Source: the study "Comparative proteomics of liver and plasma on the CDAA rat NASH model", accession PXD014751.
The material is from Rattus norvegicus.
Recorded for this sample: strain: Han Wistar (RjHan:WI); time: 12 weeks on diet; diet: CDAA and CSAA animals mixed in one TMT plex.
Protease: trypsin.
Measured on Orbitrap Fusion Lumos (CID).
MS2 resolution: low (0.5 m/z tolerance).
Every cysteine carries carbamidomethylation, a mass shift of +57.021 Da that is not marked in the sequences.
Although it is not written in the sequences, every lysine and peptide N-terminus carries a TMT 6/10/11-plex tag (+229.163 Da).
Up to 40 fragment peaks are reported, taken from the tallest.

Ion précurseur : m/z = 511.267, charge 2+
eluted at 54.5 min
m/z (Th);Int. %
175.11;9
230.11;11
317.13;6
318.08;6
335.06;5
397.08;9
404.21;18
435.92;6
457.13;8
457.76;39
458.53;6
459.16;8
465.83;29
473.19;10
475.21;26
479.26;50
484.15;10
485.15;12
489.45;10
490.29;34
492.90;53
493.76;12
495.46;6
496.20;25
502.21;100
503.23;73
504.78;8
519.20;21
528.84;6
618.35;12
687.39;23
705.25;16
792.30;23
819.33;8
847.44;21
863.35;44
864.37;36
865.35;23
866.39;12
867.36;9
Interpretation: SSVPSCR (confident)
PTMs: only the fixed ones
Elemental formula: C38[13C]4H73N12[15N]O14S
Calculated monoisotopic mass: 1020.5225 Da
Intensity explained: 31%
Measured neutral mass: 1020.519 Da
Stretches of unproven order: P4-S5
Fragment matches: 175.11 is y1, 318.08 is y2-NH3, 335.06 is y2, 404.21 is b2, 475.21 is a3, 502.21 is prec-H2O²⁺, 519.20 is y4, 618.35 is y5, 687.39 is b5, 705.25 is y6, 847.44 is b6